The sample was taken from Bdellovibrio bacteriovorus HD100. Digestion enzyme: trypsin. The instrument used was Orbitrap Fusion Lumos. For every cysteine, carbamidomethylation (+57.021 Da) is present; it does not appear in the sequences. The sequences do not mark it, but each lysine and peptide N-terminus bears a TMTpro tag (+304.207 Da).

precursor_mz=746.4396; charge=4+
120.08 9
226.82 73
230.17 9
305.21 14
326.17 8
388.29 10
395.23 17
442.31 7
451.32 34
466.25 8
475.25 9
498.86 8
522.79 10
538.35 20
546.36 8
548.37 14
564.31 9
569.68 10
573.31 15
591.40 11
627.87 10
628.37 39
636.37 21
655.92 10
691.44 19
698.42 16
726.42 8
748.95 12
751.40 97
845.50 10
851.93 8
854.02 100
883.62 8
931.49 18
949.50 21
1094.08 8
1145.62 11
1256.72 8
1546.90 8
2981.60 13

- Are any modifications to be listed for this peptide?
  No.

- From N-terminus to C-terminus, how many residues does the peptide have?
  The peptide is 19 residues long.

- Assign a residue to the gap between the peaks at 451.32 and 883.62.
  The gap comes to 432.30. The residue that fits is lysine (K) with a TMTpro tag, residue mass 432.30.

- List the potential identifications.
  1. MSIDPTLTLPLDAENALKK (almost certain, 99%)

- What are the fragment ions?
  y1 451.32, y2 883.62, y2^2+ 442.31, y3^2+ 498.86, y5^2+ 591.40, y6^2+ 655.92, y7^2+ 691.44, y8^2+ 748.95, y10^2+ 854.02, y10^3+ 569.68, b3 636.37, b4 751.40, b6 949.50, y10-NH3^2+ 845.50, b6-H2O 931.49, b8-H2O 1145.62, int IDP 326.17, intact tag 305.21

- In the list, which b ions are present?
  b3, b4 and b6.

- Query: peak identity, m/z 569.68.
  m/z 569.68 represents y10^3+, namely the last 10 residues (PLDAENALKK), charge 3+.

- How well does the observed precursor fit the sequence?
  Compared with the calculated m/z (746.4396), the error amounts to 0.0 ppm.